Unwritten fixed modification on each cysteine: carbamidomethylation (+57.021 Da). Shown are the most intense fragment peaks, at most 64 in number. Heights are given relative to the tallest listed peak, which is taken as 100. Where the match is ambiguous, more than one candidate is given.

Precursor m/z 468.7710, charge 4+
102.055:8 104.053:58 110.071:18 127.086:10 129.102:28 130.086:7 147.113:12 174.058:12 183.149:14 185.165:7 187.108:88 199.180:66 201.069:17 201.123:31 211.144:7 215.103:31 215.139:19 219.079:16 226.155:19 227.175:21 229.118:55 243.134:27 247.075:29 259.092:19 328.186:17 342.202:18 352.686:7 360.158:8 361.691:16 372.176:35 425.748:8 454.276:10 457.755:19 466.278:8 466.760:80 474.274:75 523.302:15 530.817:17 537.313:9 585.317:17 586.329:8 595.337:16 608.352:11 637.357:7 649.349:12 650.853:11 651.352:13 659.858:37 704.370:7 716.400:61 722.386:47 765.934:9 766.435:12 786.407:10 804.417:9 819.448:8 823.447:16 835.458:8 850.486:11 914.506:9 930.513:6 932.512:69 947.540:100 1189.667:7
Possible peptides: {"ILDVLEEIPKNAAYRK": "secure, 99%"}
Monoisotopic mass: 1871.0516 Da
Intensity explained: 68%
From protein: NADH dehydrogenase [ubiquinone] 1 alpha subcomplex subunit 5 (NDUFA5, Q16718)
Species: Homo sapiens
Observed mass: 1871.055 Da
Order taken from the database: Y14-R15
Peak annotations:
y8+: 947.540
int(DV-CO): 187.108
y8++: 474.274
a2+: 199.180
y12++: 716.400
int(LD): 229.118
y6+: 722.386
y11++: 659.858
int(LEE): 372.176
int(DV): 215.103
int(LD-CO): 201.123
y1-H2O+: 129.102
int(LE): 243.134
b2+: 227.175
int(EE): 259.092
int(PK): 226.155
int(LE-CO): 215.139
b3+: 342.202
y9++: 530.817
int(LDV): 328.186
y10++: 595.337
y14++: 823.447
int(IP-CO): 183.149
y11-H2O++ iso1: 651.352
y1+: 147.113
y13++ iso1: 766.435
y5+: 608.352
y7+: 850.486
y11-H2O++: 650.853
y4+: 537.313
y13++: 765.934
y10-H2O++: 586.329
y3+: 466.278
y7++: 425.748
Imm-E: 102.055
int(IP): 211.144
y1-NH3+: 130.086
y10+: 1189.667
y8-NH3+: 930.513
Another precursor seems to contribute: MDLLPLHMGLHK (3+), giving b2+ 247.075, b3+ 360.158, y4+ 454.276, y5+ 585.317, y7+ 835.458, y8+ 932.512

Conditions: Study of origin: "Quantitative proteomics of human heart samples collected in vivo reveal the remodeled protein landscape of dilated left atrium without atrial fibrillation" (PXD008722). This sample is of Homo sapiens origin. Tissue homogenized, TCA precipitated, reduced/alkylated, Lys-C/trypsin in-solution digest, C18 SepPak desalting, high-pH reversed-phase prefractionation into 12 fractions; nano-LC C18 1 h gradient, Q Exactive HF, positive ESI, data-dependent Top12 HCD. Experimental condition: material: right atrium biopsy; clinical group: mitral valve regurgitation; fraction: 5. Peptides were generated by digestion with trypsin. Fragmentation | HCD.